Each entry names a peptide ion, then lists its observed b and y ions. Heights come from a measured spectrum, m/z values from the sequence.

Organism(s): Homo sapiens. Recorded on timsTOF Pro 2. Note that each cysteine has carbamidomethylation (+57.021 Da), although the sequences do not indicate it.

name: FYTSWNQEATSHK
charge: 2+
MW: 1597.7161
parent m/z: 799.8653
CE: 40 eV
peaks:
#1 284.172,510 <y2>
#2 311.139,810 <b2>
#3 412.187,1000 <b3>
#4 472.251,538 <y4>
#5 543.289,612 <y5>
#6 672.331,449 <y6>
#7 799.341,306 <b6>
#8 800.390,170 <y7>
#9 1187.544,299 <y10>

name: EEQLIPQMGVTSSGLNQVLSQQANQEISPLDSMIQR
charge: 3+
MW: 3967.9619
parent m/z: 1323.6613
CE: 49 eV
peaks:
#1 500.235,477 <b4>
#2 547.302,227 <y4>
#3 613.319,1000 <b5>
#4 634.334,45 <y5>
#5 710.372,545 <b6>
#6 749.361,418 <y6>
#7 865.431,600 <y15(2+)>
#8 959.498,182 <y8>
#9 1029.518,314 <y18(2+)>
#10 1046.530,304 <y9>
#11 1125.561,286 <b10>
#12 1226.609,241 <b11>
#13 1285.156,541 <y23(2+)>
#14 1288.657,86 <y11>
#15 1328.672,486 <y24(2+)>
#16 1422.711,559 <y26(2+)>
#17 1500.756,659 <y28(2+)>

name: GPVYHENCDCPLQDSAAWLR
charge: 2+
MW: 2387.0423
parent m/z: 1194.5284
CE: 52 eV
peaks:
#1 474.282,1000 <y3>
#2 554.272,456 <b5>
#3 683.315,529 <b6>
#4 703.389,654 <y6>
#5 797.358,456 <b7>
#6 818.416,566 <y7>
#7 1072.415,632 <b9>
#8 1232.446,243 <b10>
#9 1431.669,846 <y12>

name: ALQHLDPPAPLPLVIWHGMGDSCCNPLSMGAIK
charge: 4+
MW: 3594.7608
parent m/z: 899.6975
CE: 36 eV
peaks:
#1 436.735,790 <b8(2+)>
#2 450.246,605 <b4>
#3 472.253,722 <b9(2+)>
#4 520.780,944 <b10(2+)>
#5 577.322,1000 <b11(2+)>
#6 606.328,605 <y6>
#7 669.304,796 <y12(2+)>
#8 682.390,593 <b13(2+)>
#9 775.410,568 <b7>
#10 816.465,426 <y8>
#11 917.889,74 <y17(2+)>
#12 930.508,512 <y9>
#13 943.500,420 <b9>
#14 1010.928,549 <y18(2+)>
#15 1090.538,624 <y10>
#16 1117.005,784 <y20(2+)>
#17 1222.073,753 <y22(2+)>

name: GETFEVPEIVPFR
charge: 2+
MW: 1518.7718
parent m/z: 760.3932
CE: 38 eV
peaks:
#1 419.240,94 <y3>
#2 518.309,544 <y4>
#3 564.230,260 <b5>
#4 631.393,340 <y5>
#5 760.351,359 <b7>
#6 857.488,1000 <y7>
#7 956.556,431 <y8>
#8 1002.478,227 <b9>
#9 1085.599,149 <y9>
#10 1101.546,284 <b10>

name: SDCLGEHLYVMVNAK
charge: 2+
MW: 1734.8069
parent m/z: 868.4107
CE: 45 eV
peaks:
#1 332.193,1000 <y3>
#2 363.097,917 <b3>
#3 431.261,852 <y4>
#4 476.181,450 <b4>
#5 562.302,989 <y5>
#6 661.370,55 <y6>
#7 662.245,341 <b6>
#8 799.304,385 <b7>
#9 824.433,401 <y7>
#10 912.388,275 <b8>
#11 937.518,401 <y8>
#12 1074.576,626 <y9>
#13 1075.451,456 <b9>
#14 1174.520,500 <b10>
#15 1260.641,330 <y11>
#16 1305.560,121 <b11>

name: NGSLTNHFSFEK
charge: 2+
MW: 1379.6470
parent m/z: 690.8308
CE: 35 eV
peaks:
#1 423.224,786 <y3>
#2 473.235,483 <b5>
#3 510.256,559 <y4>
#4 587.278,579 <b6>
#5 657.324,814 <y5>
#6 724.337,579 <b7>
#7 794.383,310 <y6>
#8 871.406,586 <b8>
#9 908.426,545 <y7>
#10 958.438,531 <b9>
#11 1009.474,1000 <y8>
#12 1105.506,145 <b10>
#13 1122.558,234 <y9>
#14 1209.590,207 <y10>

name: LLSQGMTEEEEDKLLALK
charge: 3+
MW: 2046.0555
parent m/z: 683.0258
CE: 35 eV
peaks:
#1 227.175,868 <b2>
#2 314.207,649 <b3>
#3 331.234,684 <y3>
#4 444.318,638 <y4>
#5 529.808,638 <y9(2+)>
#6 557.402,454 <y5>
#7 658.851,586 <y11(2+)>
#8 685.497,419 <y6>
#9 709.375,523 <y12(2+)>
#10 800.524,621 <y7>
#11 803.406,902 <y14(2+)>
#12 858.922,581 <b15(2+)>
#13 860.418,535 <b8>
#14 867.435,414 <y15(2+)>
#15 910.951,1000 <y16(2+)>
#16 929.567,195 <y8>
#17 967.493,489 <y17(2+)>
#18 989.461,460 <b9>
#19 1058.609,443 <y9>
#20 1187.652,448 <y10>
#21 1316.694,799 <y11>

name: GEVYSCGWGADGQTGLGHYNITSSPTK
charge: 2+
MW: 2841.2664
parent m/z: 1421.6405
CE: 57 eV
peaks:
#1 345.213,686 <y3>
#2 519.277,572 <y5>
#3 536.235,560 <b5>
#4 620.325,780 <y6>
#5 753.287,1000 <b7>
#6 939.367,403 <b8>
#7 1067.425,516 <b10>
#8 1147.574,409 <y10>
#9 1182.452,428 <b11>

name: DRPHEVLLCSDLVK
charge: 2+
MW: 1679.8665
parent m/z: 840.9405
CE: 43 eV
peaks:
#1 246.181,973 <y2>
#2 561.324,945 <y5>
#3 635.290,1000 <b5>
#4 721.355,624 <y6>
#5 734.358,569 <b6>
#6 847.442,670 <b7>
#7 947.523,578 <y8>
#8 960.526,633 <b8>
#9 1046.591,734 <y9>
#10 1322.616,789 <b11>
#11 1435.700,661 <b12>

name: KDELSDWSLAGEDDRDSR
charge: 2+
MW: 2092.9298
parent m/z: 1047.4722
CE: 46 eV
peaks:
#1 262.151,924 <y2>
#2 533.279,670 <y4>
#3 648.306,557 <y5>
#4 688.315,1000 <b6>
#5 961.426,877 <b8>
#6 1020.434,660 <y9>

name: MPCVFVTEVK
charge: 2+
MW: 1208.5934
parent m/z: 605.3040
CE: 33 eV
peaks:
#1 246.181,322 <y2>
#2 375.224,583 <y3>
#3 389.131,772 <b3>
#4 476.271,583 <y4>
#5 488.200,1000 <b4>
#6 575.340,761 <y5>
#7 635.268,694 <b5>
#8 722.408,433 <y6>
#9 821.477,355 <y7>
#10 835.384,395 <b7>
#11 964.427,372 <b8>
#12 981.507,689 <y8>
#13 1078.560,567 <y9>

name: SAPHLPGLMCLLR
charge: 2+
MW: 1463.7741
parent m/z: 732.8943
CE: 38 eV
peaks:
#1 393.188,469 <b4>
#2 401.287,230 <y3>
#3 506.272,214 <b5>
#4 561.318,93 <y4>
#5 603.325,62 <b6>
#6 692.358,25 <y5>
#7 773.430,368 <b8>
#8 805.442,371 <y6>
#9 862.464,169 <y7>
#10 959.516,1000 <y8>
#11 1064.502,163 <b10>
#12 1072.601,230 <y9>
#13 1209.659,98 <y10>